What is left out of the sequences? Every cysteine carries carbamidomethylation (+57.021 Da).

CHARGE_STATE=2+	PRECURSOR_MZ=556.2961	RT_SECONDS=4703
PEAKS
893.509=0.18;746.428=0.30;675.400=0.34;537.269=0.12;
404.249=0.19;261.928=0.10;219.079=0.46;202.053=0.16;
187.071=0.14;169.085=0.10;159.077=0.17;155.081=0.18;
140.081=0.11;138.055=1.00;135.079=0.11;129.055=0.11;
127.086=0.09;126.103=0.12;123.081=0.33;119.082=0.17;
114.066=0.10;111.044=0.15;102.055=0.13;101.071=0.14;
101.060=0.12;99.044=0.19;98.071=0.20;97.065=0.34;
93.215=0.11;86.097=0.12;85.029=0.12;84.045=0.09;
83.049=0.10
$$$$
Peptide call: AM(ox)FASALGLSK
Confidence: highly likely, 90%
PTMs: oxidation on M2; Precursor mass error: +3.0 ppm; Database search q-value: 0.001; Source protein: Uncharacterized protein (CHLRE_08g359600v5, A0A2K3DGF2); Order not fixed by the main ion series: A1-M2, S5-L7, G8-K11
Fragment matches:
* 219.079 = b2
* 675.400 = y7
* 746.428 = y8
* 404.249 = y4
* 893.509 = y9
* 155.081 = b2-CH4SO
* 86.097 = Imm-L/I

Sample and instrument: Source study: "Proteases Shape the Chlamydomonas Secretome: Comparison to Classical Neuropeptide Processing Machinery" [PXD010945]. The specimen is from Chlamydomonas reinhardtii. Experimental condition: material: soluble secretome of mating gametes; extract: SDS-PAGE gel slice, tryptic digest. Proteolysis: trypsin. Analysis was carried out on Orbitrap Fusion.